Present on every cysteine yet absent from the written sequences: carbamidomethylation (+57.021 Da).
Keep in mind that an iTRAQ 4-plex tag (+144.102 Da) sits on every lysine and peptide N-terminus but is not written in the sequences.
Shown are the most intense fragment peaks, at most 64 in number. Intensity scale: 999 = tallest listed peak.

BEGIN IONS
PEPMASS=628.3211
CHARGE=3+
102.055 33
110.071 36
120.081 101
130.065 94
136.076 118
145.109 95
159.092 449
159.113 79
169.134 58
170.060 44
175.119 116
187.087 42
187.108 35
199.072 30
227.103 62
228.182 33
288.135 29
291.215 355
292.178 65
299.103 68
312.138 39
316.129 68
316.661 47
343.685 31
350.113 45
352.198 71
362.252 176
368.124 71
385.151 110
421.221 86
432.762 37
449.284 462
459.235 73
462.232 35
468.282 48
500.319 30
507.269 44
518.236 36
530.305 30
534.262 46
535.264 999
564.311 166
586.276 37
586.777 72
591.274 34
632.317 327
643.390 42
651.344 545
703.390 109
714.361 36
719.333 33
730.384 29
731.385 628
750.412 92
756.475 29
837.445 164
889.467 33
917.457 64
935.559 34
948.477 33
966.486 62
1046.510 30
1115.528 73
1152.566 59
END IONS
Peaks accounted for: 102.055 Imm-E; 120.081 Imm-F; 145.109 cleaved tag; 159.092 Imm-W; 159.113 internal-SV-CO; 187.108 internal-SV; 288.135 internal-WE-CO; 291.215 y1+; 292.178 b1+; 316.129 internal-WE; 362.252 y2+; 421.221 b2+; 449.284 y3+; 507.269 a3+; 518.236 b3-NH3+; 535.264 b3+; 564.311 y4+; 632.317 b4+; 651.344 y5+; 703.390 a5+; 714.361 b5-NH3+; 731.385 b5+; 750.412 y6+; 837.445 y7+; 889.467 a6+; 917.457 b6+; 948.477 y8-H2O+; 966.486 y8+; 1046.510 b7+; 1115.528 b8-H2O+; 1152.566 y9+
Peptide candidates:
* FENPVWESVSDSAK: firm
PTMs: only the fixed ones; Monoisotopic mass: 1881.9352 Da; Backbone bonds with an ion: 13 of 13; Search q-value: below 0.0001; Residues the ladder does not order: none

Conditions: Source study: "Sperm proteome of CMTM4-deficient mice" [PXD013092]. organism=Mus musculus. Sample conditions: material: sperm; itraq mix: Cmtm4 knockout and wild type. Proteins were proteolysed with trypsin. Acquisition instrument: Q Exactive.